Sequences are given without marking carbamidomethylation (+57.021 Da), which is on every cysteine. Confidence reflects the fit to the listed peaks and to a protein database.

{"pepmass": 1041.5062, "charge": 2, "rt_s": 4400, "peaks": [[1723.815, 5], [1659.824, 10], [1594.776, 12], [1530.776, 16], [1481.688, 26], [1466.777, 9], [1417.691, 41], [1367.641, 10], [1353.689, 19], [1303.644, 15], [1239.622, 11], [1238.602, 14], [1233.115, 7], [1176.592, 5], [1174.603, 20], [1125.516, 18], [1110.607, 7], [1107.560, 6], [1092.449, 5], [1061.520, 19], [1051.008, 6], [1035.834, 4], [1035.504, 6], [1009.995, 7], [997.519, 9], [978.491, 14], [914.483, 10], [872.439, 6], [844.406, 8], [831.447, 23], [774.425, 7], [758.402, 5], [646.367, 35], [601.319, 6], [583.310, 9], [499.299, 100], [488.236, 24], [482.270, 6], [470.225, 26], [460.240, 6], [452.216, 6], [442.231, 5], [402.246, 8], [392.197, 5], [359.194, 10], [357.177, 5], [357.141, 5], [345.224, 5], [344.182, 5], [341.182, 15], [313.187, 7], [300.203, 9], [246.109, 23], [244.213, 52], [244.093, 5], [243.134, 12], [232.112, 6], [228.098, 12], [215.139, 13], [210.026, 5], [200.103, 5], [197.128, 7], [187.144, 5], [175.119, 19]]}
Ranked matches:
- SGTLEINELM[Oxidation]M[Oxidation]GQFPGGIR 99%
Precursor error: +2.7 ppm
Explained intensity: 74%
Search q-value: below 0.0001
Order taken from the database: S1-T3, G17-I18
Assigned peaks: y5+ at 499.299; y13-CH4SO+ at 1417.691; y6+ at 646.367; y13+ at 1481.688; b5-H2O+ at 470.225; b5+ at 488.236; y8+ at 831.447; b3+ at 246.109; y11-CH4SO+ at 1174.603; y1+ at 175.119; y10-CH4SO+ at 1061.520; y10+ at 1125.516; y14-CH4SO+ at 1530.776; b4-H2O+ at 341.182; y12-CH4SO+ at 1303.644; y11+ at 1238.602; y9+ at 978.491; int TL at 215.139; b3-H2O+ at 228.098; y14+ at 1594.776; int LE at 243.134; y12+ at 1367.641; b4+ at 359.194; y9-CH4SO+ at 914.483; y15-CH4SO+ at 1659.824; b6-H2O+ at 583.310; y4+ at 402.246; b8+ at 844.406; int TL-H2O at 197.128; y7+ at 774.425; y5-NH3+ at 482.270; a5+ at 460.240; b6+ at 601.319; int EIN at 357.177; y15+ at 1723.815; y3+ at 345.224; int TL-CO at 187.144; int NE at 244.093; int TLE at 344.182

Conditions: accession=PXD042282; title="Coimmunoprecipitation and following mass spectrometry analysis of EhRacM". Organism: Entamoeba histolytica HM-1:IMSS. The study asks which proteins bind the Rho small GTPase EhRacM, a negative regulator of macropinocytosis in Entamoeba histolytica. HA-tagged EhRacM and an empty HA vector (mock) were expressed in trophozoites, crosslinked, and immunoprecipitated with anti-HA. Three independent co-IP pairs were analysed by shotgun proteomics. DSP crosslinking, anti-HA agarose immunoprecipitation, HA-peptide elution; SP3 cleanup, reduction/alkylation, on-bead trypsin digestion; nanoLC C18 reverse-phase, Orbitrap Fusion Lumos DDA with HCD; Mascot/Scaffold search. The sample: strain: HM-1:IMSS; material: trophozoites; genotype: empty vector (pEhEx-HA mock); treatment: DSP crosslinking; medium: BIS medium; extract: anti-HA co-immunoprecipitation eluate. Peptides were produced with trypsin as the protease. The instrument used was Orbitrap Fusion Lumos.